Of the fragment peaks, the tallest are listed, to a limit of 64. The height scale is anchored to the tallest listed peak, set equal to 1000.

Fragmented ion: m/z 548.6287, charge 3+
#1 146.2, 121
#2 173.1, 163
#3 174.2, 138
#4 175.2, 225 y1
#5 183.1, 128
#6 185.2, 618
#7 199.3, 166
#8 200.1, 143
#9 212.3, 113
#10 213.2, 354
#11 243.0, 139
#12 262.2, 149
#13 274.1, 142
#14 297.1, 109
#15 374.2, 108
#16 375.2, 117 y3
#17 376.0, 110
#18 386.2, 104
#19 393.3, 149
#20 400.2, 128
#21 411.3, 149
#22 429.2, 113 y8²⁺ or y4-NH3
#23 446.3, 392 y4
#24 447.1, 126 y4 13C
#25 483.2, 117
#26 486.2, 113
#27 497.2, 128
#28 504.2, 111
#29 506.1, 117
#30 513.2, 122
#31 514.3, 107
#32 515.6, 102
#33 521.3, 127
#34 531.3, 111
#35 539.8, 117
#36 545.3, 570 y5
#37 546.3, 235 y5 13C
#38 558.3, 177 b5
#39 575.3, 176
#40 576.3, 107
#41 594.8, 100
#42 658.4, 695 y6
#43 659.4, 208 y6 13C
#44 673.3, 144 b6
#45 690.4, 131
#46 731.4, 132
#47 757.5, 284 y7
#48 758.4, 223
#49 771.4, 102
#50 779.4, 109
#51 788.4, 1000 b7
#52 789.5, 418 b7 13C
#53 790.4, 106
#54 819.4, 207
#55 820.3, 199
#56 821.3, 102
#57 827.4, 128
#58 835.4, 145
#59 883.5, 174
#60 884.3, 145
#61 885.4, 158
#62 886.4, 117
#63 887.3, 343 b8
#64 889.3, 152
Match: RNTADDDVVIVASLR
How sure: high, 99%
Modified residues: none
Calculated monoisotopic mass: 1642.8638 Da
Bonds covered: 9 of 14
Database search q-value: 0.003
Protein match: acetyl-CoA C-acyltransferase (CHLRE_17g723650v5, A8J6J6)
Species: Chlamydomonas reinhardtii
Order not fixed by the main ion series: R1-D5, S13-L14

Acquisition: Origin (species): Chlamydomonas reinhardtii. Recorded for this sample: material: cells; genotype: expressing Venus-3xFLAG-tagged chloroplast protein; treatment: anti-FLAG affinity purification; medium: TP medium, air bubbling, 150 umol photons m-2 s-1 light; extract: FLAG pull-down eluate, in-gel tryptic digest. The protease used was trypsin. Recorded on Orbitrap Fusion Lumos. Expect fragment mass errors of up to 0.5 m/z.